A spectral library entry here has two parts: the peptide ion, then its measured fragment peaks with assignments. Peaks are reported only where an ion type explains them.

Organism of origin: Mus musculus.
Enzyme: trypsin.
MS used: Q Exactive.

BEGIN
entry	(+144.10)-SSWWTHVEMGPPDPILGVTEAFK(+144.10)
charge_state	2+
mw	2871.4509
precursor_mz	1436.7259
| m/z | Relative intensity | annotation |
| :--- | :--- | :--- |
| 774.369 | 1000 | b5-H2O |
| 291.214 | 799 | y1 |
| 438.283 | 793 | y2 |
| 505.252 | 777 | b3 |
| 477.258 | 690 | a3 |
| 509.320 | 679 | y3 |
| 929.438 | 655 | b6 |
| 792.379 | 640 | b5 |
| 663.333 | 627 | a4 |
| 1218.721 | 626 | y10 |
| 739.411 | 602 | y5 |
| 895.500 | 562 | y7 |
| 691.332 | 523 | b4 |
| 1157.549 | 452 | b8 |
| 310.139 | 433 | PPD internal |
| 901.443 | 429 | a6 |
| 1028.506 | 377 | b7 |
| 1008.582 | 333 | y8 |
| 911.428 | 291 | b6-H2O |
| 319.173 | 283 | b2 |
| 638.363 | 246 | y4 |
| 239.114 | 194 | TH internal |
| 367.160 | 194 | GPPD internal |
| 183.149 | 183 | PI-CO internal |
| 838.478 | 174 | y6 |
| 145.109 | 167 | whole tag |
| 110.071 | 164 | H immonium |
| 211.144 | 161 | PI internal |
| 520.277 | 158 | PPDPI internal |
| 232.141 | 145 | b1 |
| 467.225 | 145 | THVE internal |
| 381.249 | 140 | PILG internal |
| 487.241 | 138 | b3-H2O |
| 827.873 | 133 | b13++ |
END
Conf.: 99%